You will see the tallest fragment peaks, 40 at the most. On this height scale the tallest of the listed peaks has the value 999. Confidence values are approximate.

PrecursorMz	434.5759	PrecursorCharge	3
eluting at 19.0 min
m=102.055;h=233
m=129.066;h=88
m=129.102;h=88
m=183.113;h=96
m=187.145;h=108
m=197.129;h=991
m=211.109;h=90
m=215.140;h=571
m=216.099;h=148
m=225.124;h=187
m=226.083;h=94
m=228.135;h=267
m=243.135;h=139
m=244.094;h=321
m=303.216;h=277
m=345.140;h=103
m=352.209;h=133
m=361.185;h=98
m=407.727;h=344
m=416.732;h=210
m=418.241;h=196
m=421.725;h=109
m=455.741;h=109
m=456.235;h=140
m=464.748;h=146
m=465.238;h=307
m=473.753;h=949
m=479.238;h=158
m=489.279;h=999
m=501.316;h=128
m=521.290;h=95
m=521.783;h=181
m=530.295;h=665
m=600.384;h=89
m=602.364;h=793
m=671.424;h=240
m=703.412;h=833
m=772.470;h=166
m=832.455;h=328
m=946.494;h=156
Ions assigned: a(1) = 102.055, y(1)-H2O = 129.102, a(2) = 215.140, internal NE-CO = 216.099, b(2)-H2O = 225.124, internal NE-H2O = 226.083, internal LN = 228.135, b(2) = 243.135, internal NE = 244.094, y(2) = 303.216, internal NET = 345.140, y(6)++ = 352.209, y(7)-H2O++ = 407.727, y(7)++ = 416.732, y(3) = 418.241, y(8)-H2O++ = 464.748, y(8)-NH3++ = 465.238, y(8)++ = 473.753, y(4) = 489.279, y(9)-H2O++ = 521.290, y(9)-NH3++ = 521.783, y(9)++ = 530.295, y(5) = 602.364, y(6) = 703.412, y(7) = 832.455, y(8) = 946.494
Candidate: ELLNETLADRK - 99%
Formula: C55H96N16O20; Explained intensity: 77%; Bond coverage: 8 of 10; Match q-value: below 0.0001; Precursor neutral mass: 1300.706 Da; Residues whose order the peaks leave open: E1-L2, R10-K11

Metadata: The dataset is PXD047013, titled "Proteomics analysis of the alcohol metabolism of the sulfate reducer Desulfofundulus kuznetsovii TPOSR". Derived from Desulfofundulus sp. TPOSR. Conditions of this sample: strain: TPOSR (DSM 110707); genome: GCF_011393055.1; material: cells; treatment: lactate (20 mM) as electron donor; time: mid-exponential phase. Protein digestion was performed with trypsin. These are HCD spectra acquired on Orbitrap Exploris 480.